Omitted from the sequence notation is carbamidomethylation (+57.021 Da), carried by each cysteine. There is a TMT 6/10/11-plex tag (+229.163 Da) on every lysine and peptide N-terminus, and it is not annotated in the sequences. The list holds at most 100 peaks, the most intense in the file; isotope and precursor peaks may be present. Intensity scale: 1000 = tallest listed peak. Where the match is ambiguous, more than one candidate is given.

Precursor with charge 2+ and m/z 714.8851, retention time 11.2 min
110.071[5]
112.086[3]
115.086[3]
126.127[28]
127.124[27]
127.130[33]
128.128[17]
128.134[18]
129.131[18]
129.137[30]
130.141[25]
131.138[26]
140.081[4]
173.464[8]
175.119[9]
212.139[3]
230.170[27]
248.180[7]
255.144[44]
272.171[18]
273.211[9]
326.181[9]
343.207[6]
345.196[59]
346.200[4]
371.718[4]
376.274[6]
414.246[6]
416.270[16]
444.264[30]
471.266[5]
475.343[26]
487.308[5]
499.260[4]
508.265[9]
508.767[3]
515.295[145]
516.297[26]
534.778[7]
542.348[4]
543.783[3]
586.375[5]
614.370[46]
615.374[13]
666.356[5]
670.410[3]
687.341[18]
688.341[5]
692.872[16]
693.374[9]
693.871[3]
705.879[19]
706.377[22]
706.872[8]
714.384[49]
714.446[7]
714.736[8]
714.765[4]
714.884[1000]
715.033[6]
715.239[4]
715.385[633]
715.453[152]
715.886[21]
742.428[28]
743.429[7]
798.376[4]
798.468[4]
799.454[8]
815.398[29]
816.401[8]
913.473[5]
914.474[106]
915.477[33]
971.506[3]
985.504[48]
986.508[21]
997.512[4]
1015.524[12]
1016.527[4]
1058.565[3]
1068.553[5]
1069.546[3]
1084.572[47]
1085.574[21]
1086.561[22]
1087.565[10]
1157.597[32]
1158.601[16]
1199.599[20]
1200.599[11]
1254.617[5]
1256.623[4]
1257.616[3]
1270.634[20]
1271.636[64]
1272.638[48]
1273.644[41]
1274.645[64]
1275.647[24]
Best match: DVAVQGDTAAPR, 99%
Mods: only the fixed ones
Elemental formula: C57[13C]4H102N17[15N]O21
Monoisotopic mass: 1427.7571 Da
Bonds covered: 10 of 11
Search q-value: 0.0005
Protein: Ubiquitin carboxyl-terminal hydrolase (CTHT_0032880, G0S5G5)
Taxon: Chaetomium thermophilum
Measured neutral mass: 1427.756 Da
Annotated peaks: 112.086 = imm(R-NH3); 126.127 = tag reporter; 127.124 = tag reporter; 127.130 = tag reporter; 128.128 = tag reporter; 128.134 = tag reporter; 129.131 = tag reporter; 129.137 = tag reporter; 130.141 = tag reporter; 131.138 = tag reporter; 175.119 = y1; 230.170 = intact tag; 255.144 = y2-NH3; 272.171 = y2; 326.181 = y3-NH3; 343.207 = y3; 345.196 = b1; 346.200 = b1 isotope; 414.246 = y4; 416.270 = a2; 444.264 = b2; 487.308 = a3; 586.375 = a4; 614.370 = b4; 615.374 = b4 isotope; 687.341 = y7; 688.341 = y7 isotope; 705.879 = precursor-H2O 2+; 706.377 = precursor-NH3 2+; 706.872 = precursor-NH3 2+ isotope; 714.884 = precursor 2+; 715.385 = precursor 2+ isotope; 715.886 = precursor 2+ 2nd isotope; 742.428 = b5; 743.429 = b5 isotope; 798.376 = y8-NH3; 799.454 = b6; 815.398 = y8; 816.401 = y8 isotope; 914.474 = b7; 915.477 = b7 isotope; 985.504 = y10; 986.508 = y10 isotope; 997.512 = b8-H2O; 1015.524 = b8; 1016.527 = b8 isotope; 1058.565 = a9; 1068.553 = b9-H2O; 1084.572 = y11; 1085.574 = y11 isotope; 1086.561 = b9; 1087.565 = b9 isotope; 1157.597 = b10; 1158.601 = b10 isotope

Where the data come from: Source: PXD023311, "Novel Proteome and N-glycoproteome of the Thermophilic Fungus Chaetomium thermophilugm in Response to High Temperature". Sample from Thermochaetoides thermophila. Experimental condition: strain: CGMCC 3.17990; material: mycelium; medium: CCM medium; time: 3 days growth; temperature: 30, 50 and 55 °C mixed in one TMT set; fraction: 5. The peptides result from digestion with trypsin. The measurements used Q Exactive Plus as the mass spectrometer and HCD for fragmentation.